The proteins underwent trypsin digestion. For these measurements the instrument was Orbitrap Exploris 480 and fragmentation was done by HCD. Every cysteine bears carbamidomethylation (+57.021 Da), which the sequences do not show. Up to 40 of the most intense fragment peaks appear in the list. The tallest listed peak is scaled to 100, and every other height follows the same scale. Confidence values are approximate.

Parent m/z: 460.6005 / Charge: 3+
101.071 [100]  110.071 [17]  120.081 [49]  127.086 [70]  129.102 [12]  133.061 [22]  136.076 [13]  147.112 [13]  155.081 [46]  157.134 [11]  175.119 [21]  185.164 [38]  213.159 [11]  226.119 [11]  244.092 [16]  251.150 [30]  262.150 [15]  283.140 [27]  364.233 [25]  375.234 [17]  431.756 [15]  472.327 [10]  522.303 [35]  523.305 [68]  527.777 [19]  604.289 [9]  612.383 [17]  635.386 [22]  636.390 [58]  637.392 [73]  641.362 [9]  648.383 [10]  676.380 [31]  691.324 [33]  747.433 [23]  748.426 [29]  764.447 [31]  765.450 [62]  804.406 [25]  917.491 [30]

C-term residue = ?
K, lysine.

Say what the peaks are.
y1 +K 147.112
y5 604.289
y6 +S 691.324
y7 +I 804.406
y8 +L 917.491
y9^2 +H 527.777
b2 +VL 213.159
y1-H2O 129.102
a2 185.164
Imm-Q 101.071
Imm-H 110.071

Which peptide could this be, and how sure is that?
VLLHLISAQEEK - high, 99%
Likely also present: GPQIFLSR (2+, m/z 459.26): b2 155.081, y1 175.119, y2 262.150, b3 283.140, y3 375.234, y4 522.303, y5 635.386